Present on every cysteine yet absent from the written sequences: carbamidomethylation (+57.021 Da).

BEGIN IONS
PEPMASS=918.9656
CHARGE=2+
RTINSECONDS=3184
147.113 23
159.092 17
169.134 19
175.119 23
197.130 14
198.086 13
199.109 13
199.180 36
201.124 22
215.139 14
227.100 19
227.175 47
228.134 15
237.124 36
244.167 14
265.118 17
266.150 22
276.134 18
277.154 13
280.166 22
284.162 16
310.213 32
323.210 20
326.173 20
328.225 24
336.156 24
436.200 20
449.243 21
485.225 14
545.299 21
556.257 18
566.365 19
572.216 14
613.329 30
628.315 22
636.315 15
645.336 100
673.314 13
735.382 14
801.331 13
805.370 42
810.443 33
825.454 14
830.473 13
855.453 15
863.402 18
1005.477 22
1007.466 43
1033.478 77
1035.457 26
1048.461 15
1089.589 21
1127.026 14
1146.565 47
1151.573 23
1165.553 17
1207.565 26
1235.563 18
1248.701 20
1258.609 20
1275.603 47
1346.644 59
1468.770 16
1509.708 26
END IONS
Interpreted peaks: 147.113 y1 | 159.092 imm(W) | 199.180 a2 | 227.175 b2 | 310.213 b3-H2O | 328.225 b3 | 336.156 internal-TYA | 449.243 internal-LTYA | 628.315 y5-NH3 | 645.336 y5 | 805.370 y6 | 1033.478 y8 | 1146.565 y9 | 1275.603 y10 | 1346.644 y11 | 1509.708 y12
Sequence: LLTYAEIDICPTNWK
Conf.: 99%
PTMs: only the fixed ones | Elemental formula: C84H129N19O25S | Calculated monoisotopic mass: 1835.9128 Da | Mass error: +2.1 ppm | Matched intensity: 41% | Backbone bonds with an ion: 9 of 14 | Taxon: Homo sapiens | Measured neutral mass: 1835.917 Da | Residues the ladder does not order: D8-I9, P11-W14

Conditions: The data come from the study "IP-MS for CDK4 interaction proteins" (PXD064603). Source species: Homo sapiens. Sample details: strain: HEK-293T; material: cells; genotype: Flag-CDK4 overexpression; treatment: anti-Flag immunoprecipitation; time: 48 h after transfection; extract: Flag M2-agarose pull-down, SDS-PAGE. Protein digestion was performed with trypsin. Fragment spectra were generated by HCD and measured on Orbitrap Fusion Lumos.